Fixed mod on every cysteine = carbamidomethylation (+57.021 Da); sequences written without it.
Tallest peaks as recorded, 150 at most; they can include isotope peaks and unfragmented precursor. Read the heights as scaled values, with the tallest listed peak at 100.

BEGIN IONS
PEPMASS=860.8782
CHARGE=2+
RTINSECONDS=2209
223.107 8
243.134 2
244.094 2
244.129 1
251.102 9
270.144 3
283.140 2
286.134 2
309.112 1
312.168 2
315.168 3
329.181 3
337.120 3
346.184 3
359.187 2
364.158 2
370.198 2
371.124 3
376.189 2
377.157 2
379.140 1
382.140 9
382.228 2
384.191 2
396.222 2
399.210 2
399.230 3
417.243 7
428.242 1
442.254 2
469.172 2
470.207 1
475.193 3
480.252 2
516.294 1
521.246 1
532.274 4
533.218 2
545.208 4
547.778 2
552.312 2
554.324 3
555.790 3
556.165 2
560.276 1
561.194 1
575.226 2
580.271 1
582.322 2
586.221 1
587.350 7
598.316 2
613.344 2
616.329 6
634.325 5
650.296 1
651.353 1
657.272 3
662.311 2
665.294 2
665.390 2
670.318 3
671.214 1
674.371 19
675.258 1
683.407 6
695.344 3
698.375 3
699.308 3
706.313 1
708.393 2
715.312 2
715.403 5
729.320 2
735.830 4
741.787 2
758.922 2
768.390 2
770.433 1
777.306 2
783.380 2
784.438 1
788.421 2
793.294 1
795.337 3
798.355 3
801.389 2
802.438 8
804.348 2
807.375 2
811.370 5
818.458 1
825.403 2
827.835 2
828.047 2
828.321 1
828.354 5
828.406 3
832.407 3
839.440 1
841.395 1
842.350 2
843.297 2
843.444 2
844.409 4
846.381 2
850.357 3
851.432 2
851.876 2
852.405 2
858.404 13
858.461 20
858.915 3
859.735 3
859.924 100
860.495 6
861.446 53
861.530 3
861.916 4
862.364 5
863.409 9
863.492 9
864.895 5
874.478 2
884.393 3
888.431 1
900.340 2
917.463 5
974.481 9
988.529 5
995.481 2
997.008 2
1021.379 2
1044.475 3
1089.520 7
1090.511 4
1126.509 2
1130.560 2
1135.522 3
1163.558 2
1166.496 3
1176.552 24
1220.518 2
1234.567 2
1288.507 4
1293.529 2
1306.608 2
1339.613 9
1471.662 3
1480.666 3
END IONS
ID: SYMYSDGDSQGILER
Certainty: 99%
Bond coverage: 10 of 14; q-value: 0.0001
What each peak is: a2 = 223.107, b2 = 251.102, b3 = 382.140, y3-18 = 399.230, y3 = 417.243, b4 = 545.208, y11-17(2+) = 580.271, y5 = 587.350, y12(2+) = 670.318, y6-17 = 698.375, y6 = 715.403, y13(2+) = 735.830, y7-18 = 784.438, y7 = 802.438, parent-18(2+) = 851.876, y8 = 917.463, y9 = 974.481, y10 = 1089.520, y11 = 1176.552, y12 = 1339.613

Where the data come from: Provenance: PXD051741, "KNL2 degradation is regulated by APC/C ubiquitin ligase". Sample organism: Arabidopsis thaliana. The sample: extract: IgG bead affinity purification, in-gel tryptic digest. Digestion protease: trypsin. Tandem mass spectra were obtained on maXis.